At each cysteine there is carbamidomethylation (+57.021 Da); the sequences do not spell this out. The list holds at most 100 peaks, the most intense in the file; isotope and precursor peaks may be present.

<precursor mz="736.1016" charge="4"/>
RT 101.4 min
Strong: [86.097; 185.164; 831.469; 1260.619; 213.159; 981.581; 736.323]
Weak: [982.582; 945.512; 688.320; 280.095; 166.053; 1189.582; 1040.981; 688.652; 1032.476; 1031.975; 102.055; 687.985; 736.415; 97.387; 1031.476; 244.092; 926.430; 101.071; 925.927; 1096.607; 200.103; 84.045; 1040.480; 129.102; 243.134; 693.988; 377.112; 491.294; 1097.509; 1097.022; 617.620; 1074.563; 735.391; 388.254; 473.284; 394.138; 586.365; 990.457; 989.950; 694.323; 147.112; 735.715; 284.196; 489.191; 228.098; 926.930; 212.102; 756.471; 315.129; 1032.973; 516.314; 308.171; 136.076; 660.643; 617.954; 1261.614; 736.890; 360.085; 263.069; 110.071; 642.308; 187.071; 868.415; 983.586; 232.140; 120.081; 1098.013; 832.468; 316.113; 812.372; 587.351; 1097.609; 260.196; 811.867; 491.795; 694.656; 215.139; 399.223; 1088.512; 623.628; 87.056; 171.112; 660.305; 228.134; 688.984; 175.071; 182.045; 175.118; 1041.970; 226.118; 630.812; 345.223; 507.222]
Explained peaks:
166.053 y1+ +M[+15.9949]
280.095 y2+ +N
394.138 y3+ +N
507.222 y4+ +L
171.112 b2+ +VA
308.171 b3+ +H
811.867 b14++
868.415 b15++ +L
925.927 b16++ +D
617.620 b16+++
989.950 b17++ +Q
660.305 b17+++
1040.480 b18++ +T
693.988 b18+++
1097.022 b19++ +L
263.069 y2-NH3+
377.112 y3-NH3+
1031.476 b18-H2O++
84.045 immonium E-H2O
86.097 immonium L/I
87.056 immonium N
101.071 immonium Q
102.055 immonium E
110.071 immonium H
617.954 b16+++ 13C
660.643 b17+++ 13C
694.323 b18+++ 13C
694.656 b18+++ 13C2
812.372 b14++ 13C
926.430 b16++ 13C
926.930 b16++ 13C2
990.457 b17++ 13C
1031.975 b18-H2O++ 13C
1032.476 b18-H2O++ 13C2
1032.973 b18-H2O++ 13C3
1040.981 b18++ 13C
Suggested sequence: VAHAKEENLSMHQM[+15.9949]LDQTLLELNNM[+15.9949] (70%); alternatively VAHAKEENLSM[+15.9949]HQMLDQTLLELNNM[+15.9949] (25%)

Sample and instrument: Sample origin: Homo sapiens. Conditions of this sample: material: liver tissue; extract: insoluble fraction (RIPA pellet re-extraction). Protein digestion was performed with trypsin. Spectra were recorded on Q Exactive Plus using HCD fragmentation.